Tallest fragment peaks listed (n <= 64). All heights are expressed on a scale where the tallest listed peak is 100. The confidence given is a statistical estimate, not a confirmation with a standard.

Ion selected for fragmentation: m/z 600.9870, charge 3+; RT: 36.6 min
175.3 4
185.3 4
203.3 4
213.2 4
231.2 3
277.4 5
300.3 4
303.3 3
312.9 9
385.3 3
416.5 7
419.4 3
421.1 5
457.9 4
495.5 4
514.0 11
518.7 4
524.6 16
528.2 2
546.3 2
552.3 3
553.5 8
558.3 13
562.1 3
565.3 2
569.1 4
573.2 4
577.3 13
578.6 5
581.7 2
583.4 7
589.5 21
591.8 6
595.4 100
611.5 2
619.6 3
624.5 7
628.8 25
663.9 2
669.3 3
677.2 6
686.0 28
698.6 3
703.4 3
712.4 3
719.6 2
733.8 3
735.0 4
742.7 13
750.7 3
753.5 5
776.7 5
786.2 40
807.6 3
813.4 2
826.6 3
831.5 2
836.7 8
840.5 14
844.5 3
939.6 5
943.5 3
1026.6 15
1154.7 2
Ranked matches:
1. ETSLDTKSVSEAHLKR - 0.99
Mods: none
Theoretical neutral mass: 1799.9377 Da
Mass error: +0.8 ppm
Bonds covered: 14 of 15
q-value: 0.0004
Protein: Glial fibrillary acidic protein (GFAP, A0A6J0U1G0)
Precursor neutral mass: 1799.939 Da
Identified fragments: y1 at 175.3, y2 at 303.3, y4 at 553.5, y5 at 624.5, y5^2 at 312.9, y6 at 753.5, y7 at 840.5, y8 at 939.6, y9 at 1026.6, y9^2 at 514.0, y10 at 1154.7, y11^2 at 628.8, y12^2 at 686.0, y13^2 at 742.7, y14^2 at 786.2, y15^2 at 836.7, y15^3 at 558.3, b2 at 231.2, b5 at 546.3, b11^2 at 589.5, b3-H2O at 300.3, b5-H2O at 528.2, b8-H2O at 844.5, b9-H2O at 943.5, y14^3 or b10^2 at 524.6, p-H2O^3 at 595.4

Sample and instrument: Species: Pogona vitticeps. Digestion of the proteins employed trypsin. These spectra were measured on Orbitrap Fusion Lumos. Expect fragment mass errors of up to 0.5 m/z.